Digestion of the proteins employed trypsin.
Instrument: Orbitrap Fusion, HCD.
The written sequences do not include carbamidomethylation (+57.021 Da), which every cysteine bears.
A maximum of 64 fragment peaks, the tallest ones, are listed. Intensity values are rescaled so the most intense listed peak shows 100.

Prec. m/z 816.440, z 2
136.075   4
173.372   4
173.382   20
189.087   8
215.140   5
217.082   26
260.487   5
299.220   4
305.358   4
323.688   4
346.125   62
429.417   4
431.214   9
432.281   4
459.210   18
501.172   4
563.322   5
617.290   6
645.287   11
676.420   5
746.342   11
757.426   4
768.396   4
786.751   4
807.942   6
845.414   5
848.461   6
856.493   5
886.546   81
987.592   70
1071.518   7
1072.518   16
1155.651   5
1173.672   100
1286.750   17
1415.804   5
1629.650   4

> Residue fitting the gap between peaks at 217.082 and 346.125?
gap=129.043; residue=glutamate (E); residue mass=129.043

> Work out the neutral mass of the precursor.
The value is 1630.865 Da, the product of (m/z − 1.00728) and 2.

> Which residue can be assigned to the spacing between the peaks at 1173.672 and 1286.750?
The observed gap, 113.078, agrees with the residue mass of leucine or isoleucine (L/I), 113.084.

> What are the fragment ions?
432.281 -> y4, 563.322 -> y5, 886.546 -> y8, 987.592 -> y9, 1173.672 -> y10, 1286.750 -> y11, 1415.804 -> y12, 217.082 -> b2, 346.125 -> b3, 459.210 -> b4, 645.287 -> b5, 746.342 -> b6, 1155.651 -> y10-H2O, 189.087 -> a2, 431.214 -> a4, 617.290 -> a5, 215.140 -> int LT

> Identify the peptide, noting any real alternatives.
SEEIWTPILMLTAK (99%)

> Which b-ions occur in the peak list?
b2, b3, b4, b5 and b6.